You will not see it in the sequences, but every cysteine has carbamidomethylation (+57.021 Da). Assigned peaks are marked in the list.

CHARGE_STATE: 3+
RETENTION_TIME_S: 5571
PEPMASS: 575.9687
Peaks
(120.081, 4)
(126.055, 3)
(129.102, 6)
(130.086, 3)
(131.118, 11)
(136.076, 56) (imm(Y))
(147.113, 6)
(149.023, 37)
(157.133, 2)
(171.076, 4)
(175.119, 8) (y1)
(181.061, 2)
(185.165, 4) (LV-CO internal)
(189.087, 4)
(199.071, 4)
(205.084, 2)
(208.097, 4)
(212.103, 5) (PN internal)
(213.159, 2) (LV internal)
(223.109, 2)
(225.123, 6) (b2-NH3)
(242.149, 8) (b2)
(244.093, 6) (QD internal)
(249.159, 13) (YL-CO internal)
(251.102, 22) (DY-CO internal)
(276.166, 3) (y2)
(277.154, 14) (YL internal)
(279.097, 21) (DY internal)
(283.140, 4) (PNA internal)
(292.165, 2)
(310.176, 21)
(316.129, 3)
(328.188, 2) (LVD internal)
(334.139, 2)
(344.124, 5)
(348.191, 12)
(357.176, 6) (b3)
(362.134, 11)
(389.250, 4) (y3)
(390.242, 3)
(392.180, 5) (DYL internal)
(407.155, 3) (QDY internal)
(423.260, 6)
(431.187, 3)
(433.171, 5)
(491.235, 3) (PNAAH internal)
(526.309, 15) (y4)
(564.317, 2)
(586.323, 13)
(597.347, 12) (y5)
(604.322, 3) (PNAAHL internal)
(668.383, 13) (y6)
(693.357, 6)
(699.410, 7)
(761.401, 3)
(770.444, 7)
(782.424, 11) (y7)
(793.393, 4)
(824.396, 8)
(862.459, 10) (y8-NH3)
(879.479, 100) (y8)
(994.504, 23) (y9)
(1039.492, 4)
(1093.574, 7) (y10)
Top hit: LQDYLVDPNAAHLTR (0.99)
PTMs: none; Molecular formula: C76H120N22O24; Error: -0.2 ppm; Bonds covered: 12 of 14; Observed mass: 1724.884 Da; Order not shown by the fragments: L1-Q2, Y4-L5

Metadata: The sample comes from Schistosoma mansoni. Recorded for this sample: material: male posterior third (back end); time: adult, 45 days after mouse infection; sex: male. The sample was digested using trypsin.